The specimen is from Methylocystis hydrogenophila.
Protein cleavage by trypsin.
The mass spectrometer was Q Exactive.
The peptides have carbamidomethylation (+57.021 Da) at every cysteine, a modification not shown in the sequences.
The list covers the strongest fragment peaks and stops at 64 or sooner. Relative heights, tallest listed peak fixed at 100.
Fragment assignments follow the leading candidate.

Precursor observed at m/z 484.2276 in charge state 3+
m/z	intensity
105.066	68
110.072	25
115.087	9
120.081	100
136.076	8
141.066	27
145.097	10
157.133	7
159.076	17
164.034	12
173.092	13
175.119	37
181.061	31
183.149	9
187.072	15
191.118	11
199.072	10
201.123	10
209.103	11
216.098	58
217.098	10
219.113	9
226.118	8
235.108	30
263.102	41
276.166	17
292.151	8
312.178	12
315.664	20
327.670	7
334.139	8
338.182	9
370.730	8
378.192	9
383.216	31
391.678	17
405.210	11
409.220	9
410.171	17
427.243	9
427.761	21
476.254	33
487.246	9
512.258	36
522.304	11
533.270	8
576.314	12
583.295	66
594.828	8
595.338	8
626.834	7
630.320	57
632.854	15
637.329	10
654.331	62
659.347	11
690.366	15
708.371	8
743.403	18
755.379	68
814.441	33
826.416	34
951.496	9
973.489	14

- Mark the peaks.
  175.119 y1 +R, 312.178 y2 +H, 383.216 y3 +A, 512.258 y4 +E, 583.295 y5 +A, 292.151 y5²⁺, 654.331 y6 +A, 327.670 y6²⁺, 755.379 y7 +T, 378.192 y7²⁺, 826.416 y8 +A, 973.489 y9 +F, 487.246 y9²⁺, 216.098 b2 +SQ, 199.072 b2-NH3, 145.097 internal AT-CO, 173.092 internal AT, 191.118 internal FA-CO, 209.103 internal AH, 219.113 internal FA, 235.108 internal FD-CO, 263.102 internal FD, 334.139 internal DFA, 410.171 internal FDF, 110.072 immonium H, 120.081 immonium F

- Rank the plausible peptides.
  SQFDFATAAEAHR
Conf.: secure, 99%

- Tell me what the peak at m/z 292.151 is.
  At m/z 292.151 the ion is y5²⁺, which denotes the last 5 residues (AEAHR), charge 2+.